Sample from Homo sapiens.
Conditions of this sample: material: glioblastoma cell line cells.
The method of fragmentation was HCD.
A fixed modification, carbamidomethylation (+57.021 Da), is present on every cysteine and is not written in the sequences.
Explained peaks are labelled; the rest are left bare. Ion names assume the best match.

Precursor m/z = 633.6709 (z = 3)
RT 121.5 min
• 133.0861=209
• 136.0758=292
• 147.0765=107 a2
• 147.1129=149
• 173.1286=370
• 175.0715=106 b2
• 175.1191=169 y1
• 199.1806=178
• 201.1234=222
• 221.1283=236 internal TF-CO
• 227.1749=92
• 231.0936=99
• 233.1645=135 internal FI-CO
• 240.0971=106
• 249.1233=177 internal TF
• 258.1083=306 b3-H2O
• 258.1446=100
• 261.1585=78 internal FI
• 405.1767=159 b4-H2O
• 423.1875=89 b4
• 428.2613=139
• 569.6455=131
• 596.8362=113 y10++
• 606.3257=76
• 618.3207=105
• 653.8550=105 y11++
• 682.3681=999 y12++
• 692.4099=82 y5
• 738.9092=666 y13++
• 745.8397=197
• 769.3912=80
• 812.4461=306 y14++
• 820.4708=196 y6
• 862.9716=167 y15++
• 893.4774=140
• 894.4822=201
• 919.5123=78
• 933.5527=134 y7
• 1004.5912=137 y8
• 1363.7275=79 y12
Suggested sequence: SSTFIGNSTAIQELFKR (confident)
Modified residues: none
Error: +0.6 ppm
Bond coverage: 11 of 16
Protein match: Tubulin beta-3 chain (TUBB3, Q13509)
Organism: Homo sapiens
Precursor neutral mass: 1897.991 Da
Order taken from the database: S8-T9, E13-K16